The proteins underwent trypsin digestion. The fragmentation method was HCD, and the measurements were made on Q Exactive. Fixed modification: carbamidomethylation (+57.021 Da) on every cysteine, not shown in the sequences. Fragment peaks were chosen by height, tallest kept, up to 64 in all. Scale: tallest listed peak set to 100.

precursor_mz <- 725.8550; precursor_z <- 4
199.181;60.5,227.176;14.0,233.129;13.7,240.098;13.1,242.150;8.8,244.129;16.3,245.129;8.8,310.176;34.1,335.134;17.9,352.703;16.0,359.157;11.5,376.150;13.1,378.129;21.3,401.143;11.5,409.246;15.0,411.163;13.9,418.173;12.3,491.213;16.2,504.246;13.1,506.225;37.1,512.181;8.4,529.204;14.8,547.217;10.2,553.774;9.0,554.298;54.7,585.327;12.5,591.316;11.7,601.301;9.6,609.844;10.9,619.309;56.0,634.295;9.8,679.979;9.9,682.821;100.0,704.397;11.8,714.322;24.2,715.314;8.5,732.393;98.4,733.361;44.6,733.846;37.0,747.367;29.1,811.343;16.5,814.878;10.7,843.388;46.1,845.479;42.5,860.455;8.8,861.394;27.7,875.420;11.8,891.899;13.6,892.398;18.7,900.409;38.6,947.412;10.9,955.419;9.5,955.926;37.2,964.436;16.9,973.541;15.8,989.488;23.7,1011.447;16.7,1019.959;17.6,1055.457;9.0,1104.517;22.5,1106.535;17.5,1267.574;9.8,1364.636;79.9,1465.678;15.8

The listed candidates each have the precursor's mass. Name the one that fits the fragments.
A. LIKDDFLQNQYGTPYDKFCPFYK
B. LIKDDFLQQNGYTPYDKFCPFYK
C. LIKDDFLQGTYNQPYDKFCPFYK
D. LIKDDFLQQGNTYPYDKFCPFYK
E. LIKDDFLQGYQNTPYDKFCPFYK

Candidate B.

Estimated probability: 99%
Identified fragments: a2 (199.181), b2 (227.176), LQ internal (242.150), KD internal (244.129), PF internal (245.129), y2 (310.176), NGY internal (335.134), KDD internal (359.157), PYD internal (376.150), DDF internal (378.129), DDFL internal (491.213), DFLQ internal (504.246), KDDF internal (506.225), y4 (554.298), b5 (585.327), y9 2+ (634.295), y10 2+ (682.821), a6 (704.397), y5 (714.322), b6 (732.393), PYDKFC internal (811.343), y12 2+ (814.878), y13 2+ (843.388), b7 (845.479), y6 (861.394), y14-NH3 2+ (891.899), y14-NH3 2+ isotope (892.398), y14 2+ (900.409), y15-NH3 2+ (955.926), y15 2+ (964.436), b8 (973.541), y7 (989.488), y16-NH3 2+ (1019.959), y8 (1104.517), y9 (1267.574), y10 (1364.636), y11 (1465.678)